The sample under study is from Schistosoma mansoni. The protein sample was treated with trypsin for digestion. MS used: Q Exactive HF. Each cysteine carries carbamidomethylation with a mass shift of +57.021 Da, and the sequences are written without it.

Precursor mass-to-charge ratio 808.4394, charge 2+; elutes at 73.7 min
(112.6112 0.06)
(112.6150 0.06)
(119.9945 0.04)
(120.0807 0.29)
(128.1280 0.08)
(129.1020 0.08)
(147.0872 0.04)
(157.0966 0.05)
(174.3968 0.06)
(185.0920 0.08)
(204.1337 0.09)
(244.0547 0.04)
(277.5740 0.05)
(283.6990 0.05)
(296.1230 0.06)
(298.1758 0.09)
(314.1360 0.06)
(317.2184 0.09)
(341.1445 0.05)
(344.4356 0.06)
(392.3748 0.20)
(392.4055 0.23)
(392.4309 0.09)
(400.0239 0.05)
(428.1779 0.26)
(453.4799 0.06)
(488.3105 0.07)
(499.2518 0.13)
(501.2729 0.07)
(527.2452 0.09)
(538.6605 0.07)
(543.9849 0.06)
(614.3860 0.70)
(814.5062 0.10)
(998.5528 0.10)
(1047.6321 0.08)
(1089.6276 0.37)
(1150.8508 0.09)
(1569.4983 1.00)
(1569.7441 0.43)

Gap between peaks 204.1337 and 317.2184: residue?
Observed difference: 113.0847. Matching residue: leucine or isoleucine (L/I). Residue mass: 113.0841.

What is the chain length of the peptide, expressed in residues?
15 residues in total.

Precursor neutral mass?
Take the m/z, subtract 1.00728, multiply what remains by 2, and you get 1614.864 Da.

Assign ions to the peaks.
204.13: y2 +GK
317.22: y3 +L
614.39: y6 +PSL
814.51: y8 +SI
1089.63: y10 +FQ
185.09: b2 +SP
314.14: b3 +E
428.18: b4 +N
527.25: b5 +V
129.10: y1-H2O
296.12: b3-H2O
157.10: a2
499.25: a5
298.18: internal SIP
341.14: internal PEN
120.08: immonium F

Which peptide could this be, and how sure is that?
SPENVFQSIPSLLGK
Estimated probability: 99%